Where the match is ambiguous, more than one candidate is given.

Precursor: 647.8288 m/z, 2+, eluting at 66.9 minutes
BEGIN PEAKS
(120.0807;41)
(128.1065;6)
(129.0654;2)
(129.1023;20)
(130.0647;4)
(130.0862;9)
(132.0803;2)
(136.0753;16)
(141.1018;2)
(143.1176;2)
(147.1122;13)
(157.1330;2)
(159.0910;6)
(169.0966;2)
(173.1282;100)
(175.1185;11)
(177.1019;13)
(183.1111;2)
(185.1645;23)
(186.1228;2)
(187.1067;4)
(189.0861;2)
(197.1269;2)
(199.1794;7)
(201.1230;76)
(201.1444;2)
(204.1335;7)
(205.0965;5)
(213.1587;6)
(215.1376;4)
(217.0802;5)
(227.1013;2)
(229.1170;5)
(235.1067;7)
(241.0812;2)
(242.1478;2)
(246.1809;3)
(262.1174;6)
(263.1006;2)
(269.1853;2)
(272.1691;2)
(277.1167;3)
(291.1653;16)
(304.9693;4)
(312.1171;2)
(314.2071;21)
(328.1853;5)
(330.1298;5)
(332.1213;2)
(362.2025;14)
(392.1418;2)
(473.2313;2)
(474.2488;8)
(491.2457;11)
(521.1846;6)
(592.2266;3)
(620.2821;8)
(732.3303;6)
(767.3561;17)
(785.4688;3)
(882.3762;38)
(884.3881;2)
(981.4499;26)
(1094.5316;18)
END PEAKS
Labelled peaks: 147.1122 -> y1 +K, 204.1335 -> y2 +G, 291.1653 -> y3 +S, 362.2025 -> y4 +A, 491.2457 -> y5 +E, 620.2821 -> y6 +E, 767.3561 -> y7 +F, 882.3762 -> y8 +D, 981.4499 -> y9 +V, 1094.5316 -> y10 +L, 201.1230 -> b2 +SI, 314.2071 -> b3 +L, 129.1023 -> y1-H2O, 130.0862 -> y1-NH3, 186.1228 -> y2-H2O, 187.1067 -> y2-NH3, 473.2313 -> y5-H2O, 183.1111 -> b2-H2O, 173.1282 -> a2, 185.1645 -> internal-LV-CO, 213.1587 -> internal-LV, 235.1067 -> internal-DF-CO, 263.1006 -> internal-DF, 277.1167 -> internal-FE, 312.1171 -> internal-EEA-H2O, 328.1853 -> internal-LVD, 330.1298 -> internal-EEA, 392.1418 -> internal-DFE, 521.1846 -> internal-DFEE, 120.0807 -> imm. F
Match: SILVDFEEASGK, probability 99%
PTMs: none
Monoisotopic mass: 1293.6452 Da
Error: -1.7 ppm
Share of listed intensity explained: 77%
Cleavages seen: 10 of 11
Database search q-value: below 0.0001
Organism: Mus musculus
Residues the ladder does not order: S1-I2

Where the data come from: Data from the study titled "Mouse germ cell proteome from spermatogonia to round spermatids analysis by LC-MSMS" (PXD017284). The sample is from Mus musculus. Peptides were generated by digestion with trypsin. Peptides were fragmented with HCD and the spectra were recorded on Q Exactive HF.